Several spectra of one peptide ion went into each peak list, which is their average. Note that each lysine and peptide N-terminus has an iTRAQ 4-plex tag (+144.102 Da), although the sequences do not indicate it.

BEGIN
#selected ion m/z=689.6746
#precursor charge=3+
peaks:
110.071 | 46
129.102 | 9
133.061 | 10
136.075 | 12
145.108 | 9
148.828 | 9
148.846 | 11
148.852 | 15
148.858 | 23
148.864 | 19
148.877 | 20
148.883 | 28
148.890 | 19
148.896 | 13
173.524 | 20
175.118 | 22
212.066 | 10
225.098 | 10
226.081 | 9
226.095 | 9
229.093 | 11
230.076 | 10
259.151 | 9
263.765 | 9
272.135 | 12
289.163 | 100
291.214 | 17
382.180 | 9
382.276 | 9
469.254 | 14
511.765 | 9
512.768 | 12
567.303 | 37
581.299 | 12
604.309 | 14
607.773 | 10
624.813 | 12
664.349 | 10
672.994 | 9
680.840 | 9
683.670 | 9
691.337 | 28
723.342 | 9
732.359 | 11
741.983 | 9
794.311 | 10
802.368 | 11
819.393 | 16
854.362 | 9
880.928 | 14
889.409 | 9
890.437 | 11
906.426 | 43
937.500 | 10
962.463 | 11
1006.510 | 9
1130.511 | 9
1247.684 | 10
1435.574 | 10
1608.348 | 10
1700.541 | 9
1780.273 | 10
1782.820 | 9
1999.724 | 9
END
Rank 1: NNKYESHSQSLSDNR (confident, 99%)
Molecular formula: C79[13C]6H135N27[15N]2O31 | Monoisotopic mass: 2066.0021 Da | Backbone bonds with an ion: 9 of 14
Peak identities: 110.071 [imm H], 136.075 [imm Y], 145.108 [tag ion], 175.118 [y1], 225.098 [internal SH], 230.076 [internal DN], 259.151 [b1], 272.135 [y2-NH3], 289.163 [y2], 469.254 [b5++], 512.768 [b6++], 581.299 [b7++], 604.309 [y5], 624.813 [b8++], 683.670 [parent-H2O+++], 691.337 [y6], 732.359 [b10++], 802.368 [y7-NH3], 819.393 [y7], 880.928 [b13-H2O++], 889.409 [y8-NH3], 906.426 [y8], 937.500 [b5], 1006.510 [b6-H2O], 1130.511 [y10]

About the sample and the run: Sample: Plasmodium falciparum. MS/MS fragmentation: HCD.